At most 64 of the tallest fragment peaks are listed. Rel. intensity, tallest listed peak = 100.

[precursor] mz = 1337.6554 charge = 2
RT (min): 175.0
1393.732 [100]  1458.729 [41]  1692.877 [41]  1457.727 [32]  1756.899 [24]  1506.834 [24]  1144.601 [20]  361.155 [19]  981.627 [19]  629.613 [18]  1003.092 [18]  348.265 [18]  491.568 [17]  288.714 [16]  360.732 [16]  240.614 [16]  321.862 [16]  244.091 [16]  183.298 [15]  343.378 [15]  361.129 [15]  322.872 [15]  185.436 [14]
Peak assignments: 1144.601: y10, 1393.732: y13-CH4SO, 1457.727: y13, 1458.729: y13 M+1, 1692.877: y16-CH4SO, 1756.899: y16
Match: LQNEGYNVGELPESPEALLAM[Oxidation]LDR
Reliability: 60%
Runners-up: n/a
Observed mass: 2673.296 Da

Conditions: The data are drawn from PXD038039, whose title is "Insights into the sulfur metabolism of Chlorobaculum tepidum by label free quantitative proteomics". Biological source: Chlorobaculum tepidum TLS. Proteolytic enzyme: trypsin. Tandem mass spectra were obtained by HCD.